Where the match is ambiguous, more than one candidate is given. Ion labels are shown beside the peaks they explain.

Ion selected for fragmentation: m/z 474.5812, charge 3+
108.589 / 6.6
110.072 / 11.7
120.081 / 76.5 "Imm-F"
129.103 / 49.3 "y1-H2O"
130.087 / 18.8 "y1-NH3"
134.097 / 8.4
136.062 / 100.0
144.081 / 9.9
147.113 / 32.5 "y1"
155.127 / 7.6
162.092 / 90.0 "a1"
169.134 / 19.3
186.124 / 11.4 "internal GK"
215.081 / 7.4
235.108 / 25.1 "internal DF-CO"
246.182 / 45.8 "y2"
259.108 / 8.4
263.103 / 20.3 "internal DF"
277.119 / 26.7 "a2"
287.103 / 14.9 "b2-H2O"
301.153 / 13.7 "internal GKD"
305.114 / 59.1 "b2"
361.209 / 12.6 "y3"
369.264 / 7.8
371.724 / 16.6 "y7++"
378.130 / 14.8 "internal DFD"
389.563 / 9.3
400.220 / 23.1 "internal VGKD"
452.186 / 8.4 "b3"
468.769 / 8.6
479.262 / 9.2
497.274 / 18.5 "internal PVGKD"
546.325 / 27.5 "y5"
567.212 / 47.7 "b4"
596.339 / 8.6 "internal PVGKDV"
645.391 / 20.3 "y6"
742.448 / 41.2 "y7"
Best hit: (ac)-FDFDLPVGKDVK (high)
Modified residues: acetylation on the N-terminus
Elemental formula: C67H100N14O20
Theoretical neutral mass: 1420.7238 Da
Error: -1.4 ppm
Matched intensity: 77%

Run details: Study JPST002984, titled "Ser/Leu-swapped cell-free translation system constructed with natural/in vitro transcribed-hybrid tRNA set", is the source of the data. Sample conditions: organism: none (cell-free translation system, Escherichia coli components); material: cell-free translation products (peptides). Peptides were generated by digestion with trypsin. Peptides were fragmented with HCD and the spectra were recorded on Q Exactive.